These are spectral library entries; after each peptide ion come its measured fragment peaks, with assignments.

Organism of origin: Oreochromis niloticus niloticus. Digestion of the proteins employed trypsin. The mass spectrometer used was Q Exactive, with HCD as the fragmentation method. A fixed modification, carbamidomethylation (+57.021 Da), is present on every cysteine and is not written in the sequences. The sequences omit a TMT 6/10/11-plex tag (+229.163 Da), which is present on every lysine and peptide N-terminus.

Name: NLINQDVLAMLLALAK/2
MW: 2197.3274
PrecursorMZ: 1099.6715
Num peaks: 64
104.053 5 imm. M
110.072 9
120.081 19
136.076 10
138.055 17
168.065 5
173.150 11
175.119 10
175.156 6
185.129 6 internal-LA
186.076 9
186.153 8
188.160 6
203.102 9
204.087 13
211.144 7
230.170 100 tag ion
248.181 8
274.092 12
298.213 6 internal-LLA
300.155 14
316.169 6 internal-LAM
316.218 11 a(1)+
343.254 6
344.213 76 b(1)+
376.275 73 y(1)+
429.302 31 a(2)+
447.313 51 y(2)+
457.297 81 b(2)+
464.258 10
513.792 15
542.385 11 a(3)+
560.397 31 y(3)+
570.335 16
570.382 50 b(3)+
605.854 20
631.434 33 y(4)+
684.425 21 b(4)+
744.517 16 y(5)+
784.489 6 a(5)+
812.481 13 b(5)+
857.605 14 y(6)+
910.483 9 b(6)-NH3+
927.509 54 b(6)+
988.645 13 y(7)+
1026.576 26 b(7)+
1059.682 13 y(8)+
1091.158 11 precursor-NH3++
1139.664 13 b(8)+
1140.666 14 b(8)+ iso1
1172.766 10 y(9)+
1210.700 23 b(9)+
1271.832 9 y(10)+
1341.737 13 b(10)+
1386.849 6 y(11)+
1387.861 7 y(11)+ iso1
1454.826 10 b(11)+
1567.904 6 b(12)+
1568.902 7 b(12)+ iso1
1628.964 9 y(13)+
1638.932 6 b(13)+
1639.958 10
2041.209 7
2043.196 8
Confidence: 99%

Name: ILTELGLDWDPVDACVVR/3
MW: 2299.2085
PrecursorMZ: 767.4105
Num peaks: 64
101.071 4
101.719 5
102.055 7 imm. E
110.071 5
116.071 4
120.081 21
132.081 16
133.043 5 imm. C(cam)
136.076 14
143.045 4
143.118 18 internal-LG-CO
159.091 94 imm. W
169.133 36 internal-PV-CO
171.113 15 internal-LG
175.119 27 y(1)+
185.092 4 internal-DP-CO
187.086 5
197.128 14 internal-PV
213.087 4 internal-DP
229.118 6 internal-LD
230.170 33 tag ion
232.075 4 internal-AC
248.180 10
257.160 5 y(2)-NH3+
274.118 16 internal-DW-CO
274.187 6 y(2)+
284.103 5
285.087 16
286.139 10 internal-GLD
300.082 4
302.113 16 internal-DW
312.155 16 internal-DPV
315.259 12 a(1)+
343.254 29 b(1)+
347.102 5 internal-DAC
373.255 5 y(3)+
376.275 13
383.191 6 internal-PVDA
417.140 5 internal-DWD
447.313 4
456.338 24 b(2)+
458.239 12 y(8)++
473.328 7
505.318 9
533.286 7 y(4)+
539.375 5 b(3)-H2O+
543.224 4 internal-PVDAC
557.385 20 b(3)+
604.323 44 y(5)+
658.434 11 a(4)+
668.418 7 b(4)-H2O+
686.429 68 b(4)+
719.350 40 y(6)+
771.518 4 a(5)+
799.512 25 b(5)+
818.418 15 y(7)+
856.534 55 b(6)+
898.447 4 y(8)-NH3+
915.471 100 y(8)+
969.617 10 b(7)+
1030.498 17 y(9)+
1084.644 33 b(8)+
1216.575 6 y(10)+
1385.749 6 b(10)+
Confidence: 99%

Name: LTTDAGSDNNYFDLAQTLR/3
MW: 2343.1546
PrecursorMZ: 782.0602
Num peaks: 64
101.071 3 imm. Q
104.053 3
110.071 11
119.049 3
120.081 28 imm. F
136.076 32 imm. Y
158.092 4 y(1)-NH3+
159.091 3
169.133 4
173.149 4
175.119 24 y(1)+
183.149 4
188.160 3
197.128 5
201.123 2
211.144 3
212.066 3
230.076 3 internal-DN
230.170 43 tag ion
248.180 10
250.118 3
271.176 3 y(2)-NH3+
274.130 7
283.142 3
288.203 4 y(2)+
302.124 4
315.259 4 a(1)+
327.093 3
331.218 3
343.254 7 b(1)+
368.229 4
376.275 30
385.256 3
389.251 6 y(3)+
444.302 4 b(2)+
459.277 3
489.359 3
517.310 7 y(4)+
545.348 5 b(3)+
572.360 3
586.343 3
586.412 100
588.346 11 y(5)+
601.280 3
637.388 2
658.436 3
660.376 27 b(4)+
685.489 3
691.325 3
701.433 14 y(6)+
731.413 11 b(5)+
788.435 11 b(6)+
816.457 15 y(7)+
864.465 3
875.470 4 b(7)+
963.525 20 y(8)+
990.493 8 b(8)+
991.511 4
1104.532 3 b(9)+
1126.588 5 y(9)+
1147.578 2
1218.579 4 b(10)+
1404.697 2
1405.718 5
Confidence: 99%

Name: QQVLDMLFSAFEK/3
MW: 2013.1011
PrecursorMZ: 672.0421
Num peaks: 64
101.071 7 imm. Q
102.055 11 imm. E
103.055 5
104.053 30 imm. M
110.071 18
115.087 3
120.081 100 imm. F
133.043 4
136.076 24
155.081 3
159.076 3 internal-SA
159.092 13
169.133 3
171.113 3
173.128 4
175.119 10
176.160 3
183.113 4
188.070 4
188.159 3
194.129 5
197.128 4
201.123 5 internal-LD-CO
217.097 5 internal-FS-H2O
229.118 9 internal-LD
230.170 43 tag ion
233.165 4
235.107 6 internal-FS
247.111 6
248.180 19
293.181 4
329.239 8
330.181 3
343.254 3
349.723 4
358.228 5 b(1)+
376.275 50 y(1)+
407.237 4
433.298 8
442.322 4
447.312 10
473.328 3
486.288 10 b(2)+
490.318 5
505.318 18 y(2)+
513.360 5
518.349 12
547.345 5
585.355 12 b(3)+
617.417 4
635.372 3
642.401 5
650.335 6
652.386 16 y(3)+
698.440 4 b(4)+
711.423 3
720.427 3
723.423 7 y(4)+
785.512 3
810.457 10 y(5)+
813.466 36 b(5)+
885.480 3
944.506 23 b(6)+
1057.590 6 b(7)+
Confidence: 99%

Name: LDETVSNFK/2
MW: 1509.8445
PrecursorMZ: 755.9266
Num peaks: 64
110.071 14
116.017 2
120.081 3 imm. F
133.043 2
136.076 3
157.133 2
158.092 2
159.091 3
173.150 12
175.119 6
175.156 3
176.160 4
183.113 3
186.153 11
188.160 6
207.957 2
220.417 2
226.119 2
229.167 5
229.186 2
230.170 100 tag ion
237.326 2
248.181 26
273.212 2
311.320 2
313.243 2
315.260 13 a(1)+
317.202 3
343.254 20 b(1)+
358.229 2
376.276 42 y(1)+
458.281 30 b(2)+
475.344 7
497.936 2
523.344 13 y(2)+
535.314 2
559.331 3 a(3)+
581.171 2
587.323 15 b(3)+
637.388 6 y(3)+
642.386 3
660.376 3 a(4)+
670.362 2 b(4)-H2O+
688.371 9 b(4)+
702.433 2
724.419 19 y(4)+
733.916 2
747.419 3 precursor-NH3++
759.443 8 a(5)+
787.439 12 b(5)+
823.487 10 y(5)+
874.472 6 b(6)+
904.542 2
924.534 10 y(6)+
988.512 8 b(7)+
1053.572 8 y(7)+
1135.586 3 b(8)+
1168.598 8 y(8)+
1281.690 3
1336.673 2
1338.705 3
1352.722 10
1355.738 22
1356.735 27
Confidence: 99%